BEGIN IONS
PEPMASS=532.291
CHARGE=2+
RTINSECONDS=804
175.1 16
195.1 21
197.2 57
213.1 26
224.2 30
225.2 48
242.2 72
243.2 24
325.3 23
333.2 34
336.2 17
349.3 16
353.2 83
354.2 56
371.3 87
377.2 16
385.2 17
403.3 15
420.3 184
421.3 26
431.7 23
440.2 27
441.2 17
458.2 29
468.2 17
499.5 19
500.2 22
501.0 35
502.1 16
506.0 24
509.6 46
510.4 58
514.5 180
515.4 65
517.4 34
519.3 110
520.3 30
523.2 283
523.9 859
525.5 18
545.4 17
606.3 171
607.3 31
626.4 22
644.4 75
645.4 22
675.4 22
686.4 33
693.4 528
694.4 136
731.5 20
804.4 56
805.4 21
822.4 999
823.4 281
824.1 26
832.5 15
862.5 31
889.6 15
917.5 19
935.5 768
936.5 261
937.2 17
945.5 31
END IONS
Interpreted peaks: y8 at 822.4, y9 at 935.5, y7 at 693.4, precursor-H2O^2+ at 523.2, y8 M+1 at 823.4, y9 M+1 at 936.5, y4 at 420.3, y6 at 606.3, y7 M+1 at 694.4, y5 at 519.3, b3 at 371.3, b3-H2O at 353.2, b6 at 644.4, b2 at 242.2, y8-H2O at 804.4, b2-NH3 at 225.2, y3 at 333.2, a5 at 517.4, y6 M+1 at 607.3, b2-H2O at 224.2, y5 M+1 at 520.3, b4 at 458.2, b4-H2O at 440.2, y4 M+1 at 421.3, b6 M+1 at 645.4, b6-H2O at 626.4, y7-H2O at 675.4, b5 at 545.4
Candidate sequences:
  KLESSVSTGR (0.99)
PTMs: none; Explained intensity: 70%; Bond coverage: 7 of 9; Measured neutral mass: 1062.567 Da; Order taken from the database: T8-R10

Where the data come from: Recorded for this sample: run type: standard; material: synthetic tryptic peptide pool. Acquisition details: instrument Orbitrap Fusion ETD, fragmentation CID. Low-resolution MS/MS; allow 0.5 m/z on fragment masses. The peptides are synthetic standards.